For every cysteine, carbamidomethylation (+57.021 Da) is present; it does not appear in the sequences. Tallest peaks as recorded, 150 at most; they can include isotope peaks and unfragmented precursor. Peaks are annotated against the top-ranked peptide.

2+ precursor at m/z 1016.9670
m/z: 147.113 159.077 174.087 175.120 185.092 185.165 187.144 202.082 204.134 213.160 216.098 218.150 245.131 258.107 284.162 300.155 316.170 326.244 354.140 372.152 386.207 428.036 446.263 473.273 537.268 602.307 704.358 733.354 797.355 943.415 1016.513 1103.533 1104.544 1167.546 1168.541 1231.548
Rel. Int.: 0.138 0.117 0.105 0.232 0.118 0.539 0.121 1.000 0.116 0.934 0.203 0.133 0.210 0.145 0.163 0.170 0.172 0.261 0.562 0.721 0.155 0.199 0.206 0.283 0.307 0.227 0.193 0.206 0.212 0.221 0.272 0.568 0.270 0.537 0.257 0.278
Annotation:
147.113  y1
537.268  y5
797.355  y7
1231.548  y11
202.082  b2
473.273  y5-CH4SO
733.354  y7-CH4SO
1167.546  y11-CH4SO
372.152  b4-H2O
174.087  a2
300.155  int(IDA)
1168.541  y11-CH4SO isotope
Match: NSSTIDALSTM(ox)VMEGSM(ox)VK [leaning, 80%]; NSSTIDALSTM(ox)VM(ox)EGSMVK [doubtful, 5%]
The doubt is over which residue is modified.
From protein: Glyceraldehyde-3-phosphate dehydrogenase 1 (gapA, P09124) | Organism: Bacillus subtilis | Neutral mass: 2031.919 Da

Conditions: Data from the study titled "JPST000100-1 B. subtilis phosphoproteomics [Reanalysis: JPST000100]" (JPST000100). Sample source (organism): Bacillus subtilis. Experimental condition: extract: phosphopeptide enrichment. Digested with trypsin. Instrument for these spectra: TripleTOF 5600.